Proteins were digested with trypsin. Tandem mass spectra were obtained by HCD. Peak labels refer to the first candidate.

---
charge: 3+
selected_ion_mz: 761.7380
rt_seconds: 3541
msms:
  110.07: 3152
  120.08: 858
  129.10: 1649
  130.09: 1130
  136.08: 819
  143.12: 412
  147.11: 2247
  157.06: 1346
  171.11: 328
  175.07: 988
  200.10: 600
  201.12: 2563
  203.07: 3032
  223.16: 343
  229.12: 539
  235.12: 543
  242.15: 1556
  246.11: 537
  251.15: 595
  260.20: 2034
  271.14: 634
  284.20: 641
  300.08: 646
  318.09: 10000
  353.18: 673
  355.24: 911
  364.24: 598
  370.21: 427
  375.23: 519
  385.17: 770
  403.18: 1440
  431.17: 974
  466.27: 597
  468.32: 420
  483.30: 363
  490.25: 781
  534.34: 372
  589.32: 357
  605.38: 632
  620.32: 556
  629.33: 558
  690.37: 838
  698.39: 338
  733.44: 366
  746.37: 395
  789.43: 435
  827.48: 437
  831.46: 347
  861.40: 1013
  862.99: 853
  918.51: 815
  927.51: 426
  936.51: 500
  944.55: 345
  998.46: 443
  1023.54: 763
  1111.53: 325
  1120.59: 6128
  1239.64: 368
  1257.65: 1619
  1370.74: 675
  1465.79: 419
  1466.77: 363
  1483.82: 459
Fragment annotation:
| m/z | ion |
|---|---|
| 318.09 | b3 |
| 1120.59 | y10 |
| 110.07 | imm. H |
| 203.07 | b2 |
| 201.12 | int VT |
| 147.11 | y1 |
| 260.20 | y2 |
| 129.10 | y1-H2O |
| 1257.65 | y11 |
| 242.15 | int IQ |
| 130.09 | y1-NH3 |
| 175.07 | a2 |
| 355.24 | int AAVL |
| 120.08 | imm. F |
| 862.99 | y16^2 |
| 690.37 | y6 |
| 490.25 | y4 |
| 1023.54 | y9 |
| 1370.74 | y12 |
| 300.08 | b3-H2O |
| 284.20 | int AVL |
| 271.14 | int QAA |
| 200.10 | int QA |
| 364.24 | int LLH |
| 251.15 | int LH |
| 629.33 | y11^2 |
| 620.32 | y11-H2O^2 |
| 235.12 | int HP |
| 229.12 | int DI |
| 375.23 | y3 |
| 936.51 | y8 |
| 1483.82 | y13 |
| 789.43 | y7 |
| 370.21 | int QAAV |
| 143.12 | int AV-CO |
| 1239.64 | y11-H2O |
| 589.32 | y5 |
| 223.16 | int LH-CO |
| 171.11 | int AV |
Putative peptide: SDDIQAAVLLHPSFVTVDDIK
Probability: 0.90
Chemical formula: C102H163N25O34; Calculated monoisotopic mass: 2282.1794 Da; Matched intensity: 78%; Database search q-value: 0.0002